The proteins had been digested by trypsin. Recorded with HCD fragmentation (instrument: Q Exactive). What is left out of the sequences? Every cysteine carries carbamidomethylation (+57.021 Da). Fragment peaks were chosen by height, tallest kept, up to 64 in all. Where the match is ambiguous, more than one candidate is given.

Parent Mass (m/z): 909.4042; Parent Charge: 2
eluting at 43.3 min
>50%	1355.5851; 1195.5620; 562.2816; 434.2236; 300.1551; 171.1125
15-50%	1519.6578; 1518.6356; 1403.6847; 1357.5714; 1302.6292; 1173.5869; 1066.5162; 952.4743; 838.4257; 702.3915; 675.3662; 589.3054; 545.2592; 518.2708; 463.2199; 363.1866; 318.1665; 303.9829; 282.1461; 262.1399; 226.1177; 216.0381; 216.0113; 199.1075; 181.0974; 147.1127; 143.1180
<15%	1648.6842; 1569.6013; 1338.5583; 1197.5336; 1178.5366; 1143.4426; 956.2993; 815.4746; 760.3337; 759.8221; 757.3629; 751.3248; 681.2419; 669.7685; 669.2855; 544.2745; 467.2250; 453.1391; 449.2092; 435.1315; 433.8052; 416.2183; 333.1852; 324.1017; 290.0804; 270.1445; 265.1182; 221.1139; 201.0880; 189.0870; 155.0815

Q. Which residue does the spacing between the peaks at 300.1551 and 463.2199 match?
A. Delta = 163.0648; match: tyrosine (Y) (residue mass 163.0633).

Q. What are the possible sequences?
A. VAEYCENNYIQATDK (prob. 99%)

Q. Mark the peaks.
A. 143.1180 -> a2, 147.1127 -> y1, 171.1125 -> b2, 201.0880 -> int AE, 262.1399 -> y2, 282.1461 -> b3-H2O, 290.0804 -> int CE, 300.1551 -> b3, 324.1017 -> int YC, 363.1866 -> y3, 416.2183 -> y4-H2O, 434.2236 -> y4, 463.2199 -> b4, 544.2745 -> y5-H2O, 545.2592 -> y5-NH3, 562.2816 -> y5, 669.2855 -> y11-H2O^2, 675.3662 -> y6, 751.3248 -> y12-NH3^2, 759.8221 -> y12^2, 838.4257 -> y7, 952.4743 -> y8, 1066.5162 -> y9, 1143.4426 -> b9, 1178.5366 -> y10-NH3, 1195.5620 -> y10, 1338.5583 -> y11-NH3, 1355.5851 -> y11, 1518.6356 -> y12
Looks chimeric with: TSVQTEDDQLIAGQSAR/2 at m/z 909.94, with 189.0870 -> b2, 333.1852 -> y3, 518.2708 -> y5, 589.3054 -> y6, 702.3915 -> y7, 815.4746 -> y8, 1173.5869 -> y11, 1302.6292 -> y12